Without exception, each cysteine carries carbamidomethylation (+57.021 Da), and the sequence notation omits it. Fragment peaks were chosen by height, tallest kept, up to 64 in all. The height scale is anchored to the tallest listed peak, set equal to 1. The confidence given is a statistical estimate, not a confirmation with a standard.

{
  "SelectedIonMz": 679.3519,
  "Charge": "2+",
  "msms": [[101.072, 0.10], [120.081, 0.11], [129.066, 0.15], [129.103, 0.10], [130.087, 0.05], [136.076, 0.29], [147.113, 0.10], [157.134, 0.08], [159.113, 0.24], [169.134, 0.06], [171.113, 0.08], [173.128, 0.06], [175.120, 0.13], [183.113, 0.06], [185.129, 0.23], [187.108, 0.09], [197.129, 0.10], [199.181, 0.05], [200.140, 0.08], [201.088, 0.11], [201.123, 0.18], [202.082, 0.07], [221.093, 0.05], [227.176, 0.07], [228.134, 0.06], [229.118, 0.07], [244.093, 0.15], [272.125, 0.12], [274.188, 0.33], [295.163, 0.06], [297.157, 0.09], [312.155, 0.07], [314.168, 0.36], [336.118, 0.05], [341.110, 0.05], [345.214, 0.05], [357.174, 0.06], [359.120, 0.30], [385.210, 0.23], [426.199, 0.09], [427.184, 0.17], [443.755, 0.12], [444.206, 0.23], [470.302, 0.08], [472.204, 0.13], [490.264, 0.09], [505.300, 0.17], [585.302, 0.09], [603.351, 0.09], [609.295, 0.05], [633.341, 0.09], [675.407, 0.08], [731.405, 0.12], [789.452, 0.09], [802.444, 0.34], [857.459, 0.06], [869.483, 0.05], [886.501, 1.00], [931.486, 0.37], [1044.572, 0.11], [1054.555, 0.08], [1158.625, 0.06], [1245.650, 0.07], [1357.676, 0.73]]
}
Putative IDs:
1. GADDLPNGISASIK (very high)
Modifications: none
Error: +0.5 ppm
Share of listed intensity explained: 29%
Protein match: Nitrite reductase [NAD(P)H] (SMACR_03842, A0A8S9A529)
Taxon: Sordaria macrospora
Precursor neutral mass: 1356.689 Da
What each peak is: 147.11 y1, 505.30 y5, 675.41 y7, 789.45 y8, 886.50 y9, 443.76 y9++, 129.07 b2, 244.09 b3, 359.12 b4, 472.20 b5, 129.10 y1-H2O, 130.09 y1-NH3, 869.48 y9-NH3, 341.11 b4-H2O, 101.07 a2

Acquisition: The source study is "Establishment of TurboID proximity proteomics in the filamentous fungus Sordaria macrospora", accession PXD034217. The sample was taken from Sordaria macrospora. The sample: material: mycelium; medium: Sordaria Westergaard's medium with 50 nM biotin and 40 mg/L arginine; time: 4 days growth; treatment: biotin boost 10 µM, 30 min; extract: biotin affinity purification (Strep-Tactin). Proteins were digested with trypsin. Data were collected on Q Exactive HF. The peak lists were processed by MaxQuant, which moves fragments of known charge to their 1+ m/z.